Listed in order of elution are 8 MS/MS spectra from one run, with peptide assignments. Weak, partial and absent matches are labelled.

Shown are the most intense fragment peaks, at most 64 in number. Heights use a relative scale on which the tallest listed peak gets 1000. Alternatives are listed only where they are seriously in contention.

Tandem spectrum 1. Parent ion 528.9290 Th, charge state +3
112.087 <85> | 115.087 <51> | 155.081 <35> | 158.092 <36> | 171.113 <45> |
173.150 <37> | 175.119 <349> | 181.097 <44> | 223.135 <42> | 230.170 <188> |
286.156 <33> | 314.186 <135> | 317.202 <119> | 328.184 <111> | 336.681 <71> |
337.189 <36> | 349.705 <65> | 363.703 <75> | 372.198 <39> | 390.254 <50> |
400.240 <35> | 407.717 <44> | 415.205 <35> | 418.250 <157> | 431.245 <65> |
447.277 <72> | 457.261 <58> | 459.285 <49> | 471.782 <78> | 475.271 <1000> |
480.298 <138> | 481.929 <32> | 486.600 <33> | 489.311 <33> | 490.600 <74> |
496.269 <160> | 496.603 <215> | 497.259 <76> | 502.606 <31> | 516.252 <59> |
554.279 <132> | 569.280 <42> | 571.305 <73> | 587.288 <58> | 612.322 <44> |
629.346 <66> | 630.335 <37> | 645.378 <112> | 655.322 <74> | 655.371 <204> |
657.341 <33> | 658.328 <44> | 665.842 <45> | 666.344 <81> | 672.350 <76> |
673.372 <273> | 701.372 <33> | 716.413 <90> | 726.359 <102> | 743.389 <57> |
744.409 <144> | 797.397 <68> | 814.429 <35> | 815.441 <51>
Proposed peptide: [+229.1629]-STGPTAATGS[+79.9663]NRR
Probability correct: 95%
Precursor mass error: +2.0 ppm; Stretches of unproven order: P4-T5, T8-S10, N11-R12
Labelled peaks: imm R-NH3 at 112.087, int GP at 155.081, y1-NH3 at 158.092, y1 at 175.119, y3++ at 223.135, intact tag at 230.170, y5-H3PO4++ at 286.156, b1 at 317.202, y6-H3PO4++ at 336.681, y7-H3PO4++ at 372.198, a2 at 390.254, b2-H2O at 400.240, y8-H3PO4++ at 407.717, b2 at 418.250, a3 at 447.277, b3-H2O at 457.261, b3 at 475.271, prec-H3PO4+++ at 496.269, prec-H3PO4+++ isotope at 496.603, y5-H3PO4 at 571.305, a5 at 645.378, y6-H3PO4 at 672.350, b5 at 673.372, a6 at 716.413, y7-H3PO4 at 743.389, b6 at 744.409, y8-H3PO4 at 814.429, b7 at 815.441

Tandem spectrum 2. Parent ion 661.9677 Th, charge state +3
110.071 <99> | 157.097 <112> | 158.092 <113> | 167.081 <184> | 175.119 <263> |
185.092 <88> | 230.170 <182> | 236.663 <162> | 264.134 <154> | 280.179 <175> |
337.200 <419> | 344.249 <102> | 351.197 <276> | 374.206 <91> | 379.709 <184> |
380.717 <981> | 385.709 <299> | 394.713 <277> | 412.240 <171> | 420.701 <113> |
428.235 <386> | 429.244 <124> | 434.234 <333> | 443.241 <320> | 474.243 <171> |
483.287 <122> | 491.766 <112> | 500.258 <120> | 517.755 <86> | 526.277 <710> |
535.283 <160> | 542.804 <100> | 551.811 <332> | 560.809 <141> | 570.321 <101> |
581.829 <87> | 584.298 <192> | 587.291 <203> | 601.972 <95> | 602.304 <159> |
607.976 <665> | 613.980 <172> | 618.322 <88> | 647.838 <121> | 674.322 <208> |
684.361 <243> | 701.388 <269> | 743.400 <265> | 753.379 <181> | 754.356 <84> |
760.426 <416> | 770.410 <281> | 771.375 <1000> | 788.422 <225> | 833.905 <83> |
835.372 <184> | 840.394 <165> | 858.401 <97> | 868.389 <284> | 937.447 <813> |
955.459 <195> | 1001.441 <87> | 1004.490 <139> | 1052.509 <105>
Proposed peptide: [+229.1629]-RNSNSPPS[+79.9663]PSSM[+15.9949]NQR
Probability correct: 98%
Precursor mass error: -1.0 ppm; Stretches of unproven order: R1-N4, P9-Q14
Labelled peaks: y1-NH3 at 158.092, y1 at 175.119, intact tag at 230.170, b4++ at 351.197, b5-H2O++ at 385.709, b5++ at 394.713, b6-H2O++ at 434.234, b6++ at 443.241, b2-NH3 at 483.287, b7++ at 491.766, y4-CH4SO at 500.258, b8-H3PO4++ at 526.277, b3-NH3 at 570.321, y5-CH4SO at 587.291, b10-H3PO4++ at 618.322, y6-CH4SO at 674.322, b4-NH3 at 684.361, b4 at 701.388, a5 at 760.426, b5-H2O at 770.410, y7-CH4SO at 771.375, b5 at 788.422, y7 at 835.372, y9-H3PO4 at 1001.441

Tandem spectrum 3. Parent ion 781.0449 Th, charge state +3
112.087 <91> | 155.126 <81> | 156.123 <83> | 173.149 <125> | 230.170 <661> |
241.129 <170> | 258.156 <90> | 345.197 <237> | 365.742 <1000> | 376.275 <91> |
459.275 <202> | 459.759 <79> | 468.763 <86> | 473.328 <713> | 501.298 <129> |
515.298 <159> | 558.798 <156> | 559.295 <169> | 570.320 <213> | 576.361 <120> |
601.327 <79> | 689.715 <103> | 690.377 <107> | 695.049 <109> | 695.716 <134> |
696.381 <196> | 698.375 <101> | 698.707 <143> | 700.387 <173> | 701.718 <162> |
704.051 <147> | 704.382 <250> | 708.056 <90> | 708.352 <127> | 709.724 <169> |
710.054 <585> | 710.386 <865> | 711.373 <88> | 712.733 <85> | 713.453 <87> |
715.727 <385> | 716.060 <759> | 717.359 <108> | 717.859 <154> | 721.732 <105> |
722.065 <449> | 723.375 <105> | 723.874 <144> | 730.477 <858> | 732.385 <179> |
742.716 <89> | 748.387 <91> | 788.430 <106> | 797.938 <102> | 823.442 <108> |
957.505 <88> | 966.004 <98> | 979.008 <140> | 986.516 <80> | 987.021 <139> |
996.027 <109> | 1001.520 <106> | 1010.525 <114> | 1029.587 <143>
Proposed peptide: [+229.1629]-DRS[+79.9663]PHRSS[+79.9663]PSDTRPK[+229.1629]
Probability correct: 75%
Other candidates: [+229.1629]-DRS[+79.9663]PHRS[+79.9663]SPSDTRPK[+229.1629] (prob. 20%)
Positional isomers that this scan does not fully resolve.
Labelled peaks, taking the likeliest candidate: imm R-NH3 at 112.087, intact tag at 230.170, b1 at 345.197, y4++ at 365.742, y1 at 376.275, y2 at 473.328, b2 at 501.298, y7++ at 515.298, b3-H3PO4 at 570.320, y4-NH3 at 713.453, y4 at 730.477, prec-H3PO4+++ at 748.387, y12-H3PO4++ at 788.430, y7 at 1029.587

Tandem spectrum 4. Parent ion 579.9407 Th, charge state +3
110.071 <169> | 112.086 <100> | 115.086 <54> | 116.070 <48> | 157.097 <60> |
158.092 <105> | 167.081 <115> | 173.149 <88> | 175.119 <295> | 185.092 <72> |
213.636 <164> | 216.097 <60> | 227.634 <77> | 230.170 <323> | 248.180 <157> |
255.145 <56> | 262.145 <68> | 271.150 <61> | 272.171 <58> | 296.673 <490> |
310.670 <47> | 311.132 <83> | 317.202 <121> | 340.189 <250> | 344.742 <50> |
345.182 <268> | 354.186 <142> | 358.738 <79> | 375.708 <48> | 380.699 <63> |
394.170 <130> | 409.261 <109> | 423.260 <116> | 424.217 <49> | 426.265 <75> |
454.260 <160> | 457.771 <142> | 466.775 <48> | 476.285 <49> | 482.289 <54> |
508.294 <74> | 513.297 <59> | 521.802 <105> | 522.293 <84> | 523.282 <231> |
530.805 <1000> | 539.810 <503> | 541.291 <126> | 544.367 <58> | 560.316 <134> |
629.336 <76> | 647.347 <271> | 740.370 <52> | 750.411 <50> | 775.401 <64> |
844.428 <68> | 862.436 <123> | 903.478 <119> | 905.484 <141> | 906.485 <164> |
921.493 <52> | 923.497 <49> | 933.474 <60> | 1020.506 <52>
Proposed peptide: [+229.1629]-SHS[+79.9663]PSASQSGSQLR
Probability correct: 95%
Precursor mass error: -2.5 ppm; Stretches of unproven order: G10-L13
Labelled peaks: imm H at 110.071, imm R-NH3 at 112.086, y1-NH3 at 158.092, y1 at 175.119, b2++ at 227.634, intact tag at 230.170, b3-H3PO4++ at 262.145, b4-H3PO4++ at 310.670, b3++ at 311.132, b1 at 317.202, b5-H3PO4++ at 354.186, b5-H2O++ at 394.170, a2 at 426.265, b2 at 454.260, b3-H3PO4 at 523.282, y5 at 560.316, y6-H2O at 629.336, y6 at 647.347, y7 at 775.401, y8-H2O at 844.428, y8 at 862.436, y9 at 933.474, y10 at 1020.506

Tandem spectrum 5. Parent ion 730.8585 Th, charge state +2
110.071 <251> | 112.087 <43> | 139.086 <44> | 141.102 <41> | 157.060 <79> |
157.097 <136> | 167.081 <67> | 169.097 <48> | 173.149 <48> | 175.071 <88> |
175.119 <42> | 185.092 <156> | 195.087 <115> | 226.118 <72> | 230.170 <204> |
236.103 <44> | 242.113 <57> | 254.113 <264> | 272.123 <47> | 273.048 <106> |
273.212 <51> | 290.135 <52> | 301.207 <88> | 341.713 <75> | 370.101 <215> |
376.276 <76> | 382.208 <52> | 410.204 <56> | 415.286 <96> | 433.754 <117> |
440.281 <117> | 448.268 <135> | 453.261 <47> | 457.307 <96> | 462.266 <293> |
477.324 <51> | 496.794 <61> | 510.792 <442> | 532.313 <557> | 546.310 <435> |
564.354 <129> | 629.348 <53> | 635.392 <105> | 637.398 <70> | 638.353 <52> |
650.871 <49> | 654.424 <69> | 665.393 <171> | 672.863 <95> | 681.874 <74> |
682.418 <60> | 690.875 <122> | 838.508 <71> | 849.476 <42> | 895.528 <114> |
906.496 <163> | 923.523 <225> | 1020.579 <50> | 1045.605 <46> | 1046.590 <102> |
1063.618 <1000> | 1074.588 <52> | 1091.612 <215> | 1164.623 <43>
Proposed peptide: [+229.1629]-ARPQPSGPAPS[+79.9663]S
Probability correct: 98%
Precursor mass error: +0.1 ppm; Stretches of unproven order: P3-Q4, P5-S6, S11-S12
Labelled peaks: imm R-NH3 at 112.087, y2-H3PO4 at 175.071, int GPA at 226.118, intact tag at 230.170, int PSG at 242.113, y3-H3PO4 at 272.123, y2 at 273.048, a1 at 273.212, b1 at 301.207, y3 at 370.101, int PQPS at 410.204, b6++ at 433.754, b2-NH3 at 440.281, b7-H2O++ at 453.261, b2 at 457.307, b7++ at 462.266, b8++ at 510.792, b9++ at 546.310, b11-H3PO4++ at 629.348, a4 at 654.424, b4-NH3 at 665.393, prec-H3PO4++ at 681.874, b4 at 682.418, b6-NH3 at 849.476, a7 at 895.528, b7-NH3 at 906.496, b7 at 923.523, b8 at 1020.579, a9 at 1063.618, b9-NH3 at 1074.588, b9 at 1091.612

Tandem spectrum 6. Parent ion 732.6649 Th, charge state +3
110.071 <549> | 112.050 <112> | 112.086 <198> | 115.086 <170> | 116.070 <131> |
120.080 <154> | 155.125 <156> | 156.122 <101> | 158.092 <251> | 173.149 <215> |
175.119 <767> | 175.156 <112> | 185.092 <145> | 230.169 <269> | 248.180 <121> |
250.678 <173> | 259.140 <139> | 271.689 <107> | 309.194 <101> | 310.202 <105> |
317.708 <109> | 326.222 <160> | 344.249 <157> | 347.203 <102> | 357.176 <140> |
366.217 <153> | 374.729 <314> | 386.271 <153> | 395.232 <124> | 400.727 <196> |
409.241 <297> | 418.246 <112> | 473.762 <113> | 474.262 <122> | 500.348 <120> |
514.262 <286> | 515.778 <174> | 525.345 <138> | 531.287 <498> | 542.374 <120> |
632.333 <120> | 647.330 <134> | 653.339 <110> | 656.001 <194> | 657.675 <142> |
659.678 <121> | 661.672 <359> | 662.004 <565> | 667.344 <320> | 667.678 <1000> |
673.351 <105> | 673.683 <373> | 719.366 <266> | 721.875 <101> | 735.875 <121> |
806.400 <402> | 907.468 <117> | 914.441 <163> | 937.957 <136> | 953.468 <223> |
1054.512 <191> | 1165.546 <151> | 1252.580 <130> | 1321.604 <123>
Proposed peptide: [+229.1629]-RRHS[+79.9663]SET[+79.9663]FSSTPSATR
Probability correct: 70%
Other candidates: [+229.1629]-RRHS[+79.9663]S[+79.9663]ETFSSTPSATR (prob. 30%)
Positional isomers that this scan does not fully resolve.
Labelled peaks, taking the likeliest candidate: imm H at 110.071, imm R-NH3 at 112.086, imm F at 120.080, y1-NH3 at 158.092, y1 at 175.119, intact tag at 230.169, y2-NH3 at 259.140, b2++ at 271.689, y3 at 347.203, int TPSA at 357.176, b4-H3PO4++ at 374.729, b1 at 386.271, b5-H3PO4++ at 418.246, y5-NH3 at 514.262, b2-NH3 at 525.345, y5 at 531.287, b2 at 542.374, y6 at 632.333, y7 at 719.366, y8 at 806.400, y9 at 953.468, y11-H3PO4 at 1165.546, y12-H3PO4 at 1252.580

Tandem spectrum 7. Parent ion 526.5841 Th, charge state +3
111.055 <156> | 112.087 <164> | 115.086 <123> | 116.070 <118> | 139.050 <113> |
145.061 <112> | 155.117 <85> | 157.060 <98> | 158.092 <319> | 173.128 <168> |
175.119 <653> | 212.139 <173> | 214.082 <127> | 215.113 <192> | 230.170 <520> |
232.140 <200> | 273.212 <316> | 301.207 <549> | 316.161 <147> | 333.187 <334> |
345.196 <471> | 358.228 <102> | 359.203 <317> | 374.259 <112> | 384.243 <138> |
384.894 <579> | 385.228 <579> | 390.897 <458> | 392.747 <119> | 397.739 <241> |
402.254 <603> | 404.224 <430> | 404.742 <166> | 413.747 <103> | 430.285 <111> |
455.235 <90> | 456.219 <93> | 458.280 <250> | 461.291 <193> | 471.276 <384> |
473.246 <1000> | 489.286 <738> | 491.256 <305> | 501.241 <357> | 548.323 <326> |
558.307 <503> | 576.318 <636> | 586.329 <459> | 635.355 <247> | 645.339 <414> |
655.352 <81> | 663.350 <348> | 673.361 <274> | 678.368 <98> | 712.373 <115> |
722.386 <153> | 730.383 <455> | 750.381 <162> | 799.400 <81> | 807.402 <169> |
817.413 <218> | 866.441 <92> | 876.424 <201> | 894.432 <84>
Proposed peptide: [+229.1629]-ATSSSSGSLS[+79.9663]ATGR
Probability correct: 98%
Precursor mass error: +0.5 ppm; Stretches of unproven order: L9-S10
Labelled peaks: imm R-NH3 at 112.087, int SG at 145.061, y1-NH3 at 158.092, y1 at 175.119, y2-NH3 at 215.113, intact tag at 230.170, y2 at 232.140, a1 at 273.212, b1 at 301.207, y3-NH3 at 316.161, y3 at 333.187, a2 at 374.259, b2-H2O at 384.243, b2 at 402.254, y4 at 404.224, a3 at 461.291, b3-H2O at 471.276, y5-H3PO4 at 473.246, b3 at 489.286, a4 at 548.323, b4-H2O at 558.307, b4 at 576.318, y6-H3PO4 at 586.329, a5 at 635.355, b5-H2O at 645.339, b5 at 663.350, y7-H3PO4 at 673.361, a6 at 722.386, y8-H3PO4 at 730.383, b6 at 750.381, b7 at 807.402, y9-H3PO4 at 817.413, a8 at 866.441, b8-H2O at 876.424, b8 at 894.432

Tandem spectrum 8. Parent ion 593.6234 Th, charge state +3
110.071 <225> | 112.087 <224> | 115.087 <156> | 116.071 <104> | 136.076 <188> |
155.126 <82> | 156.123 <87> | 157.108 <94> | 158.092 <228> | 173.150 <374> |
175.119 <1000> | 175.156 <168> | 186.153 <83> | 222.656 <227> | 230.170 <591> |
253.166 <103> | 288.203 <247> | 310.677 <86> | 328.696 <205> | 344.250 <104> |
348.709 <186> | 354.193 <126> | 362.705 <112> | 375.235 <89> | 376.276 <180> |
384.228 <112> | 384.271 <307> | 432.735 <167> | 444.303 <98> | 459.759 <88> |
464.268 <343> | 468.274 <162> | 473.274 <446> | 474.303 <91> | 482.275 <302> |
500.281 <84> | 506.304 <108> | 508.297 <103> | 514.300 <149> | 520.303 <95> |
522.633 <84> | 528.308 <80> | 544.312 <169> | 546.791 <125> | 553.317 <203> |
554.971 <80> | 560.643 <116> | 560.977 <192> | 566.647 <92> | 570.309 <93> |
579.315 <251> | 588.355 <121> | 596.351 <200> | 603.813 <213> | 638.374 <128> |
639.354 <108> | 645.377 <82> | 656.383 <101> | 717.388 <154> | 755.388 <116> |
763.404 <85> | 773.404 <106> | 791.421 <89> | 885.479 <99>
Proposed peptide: [+229.1629]-S[+79.9663]K[+229.1629]SS[+79.9663]DPDLRR
Probability correct: 30%
Other candidates: [+229.1629]-SK[+229.1629]S[+79.9663]S[+79.9663]DPDLRR (prob. 25%); [+229.1629]-S[+79.9663]K[+229.1629]S[+79.9663]SDPDLRR (prob. 25%)
Positional isomers that this scan does not fully resolve.
Labelled peaks, taking the likeliest candidate: imm R-NH3 at 112.087, y1-H2O at 157.108, y1-NH3 at 158.092, y1 at 175.119, y3++ at 222.656, intact tag at 230.170, y5++ at 328.696, y3 at 444.303, int PDLR at 482.275, y5-H2O at 638.374, y5-NH3 at 639.354, y5 at 656.383

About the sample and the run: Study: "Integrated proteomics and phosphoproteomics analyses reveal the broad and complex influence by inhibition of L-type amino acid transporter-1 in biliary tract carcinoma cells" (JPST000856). In terms of species, the sample is from Homo sapiens. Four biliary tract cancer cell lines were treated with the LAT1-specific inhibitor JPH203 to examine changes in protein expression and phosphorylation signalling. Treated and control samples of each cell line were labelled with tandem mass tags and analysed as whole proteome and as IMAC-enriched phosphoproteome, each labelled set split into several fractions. The sample: strain: HuCCT1; material: biliary tract cancer cells; extract: IMAC phosphopeptide enrichment. enzyme=trypsin. Acquisition instrument: Q Exactive.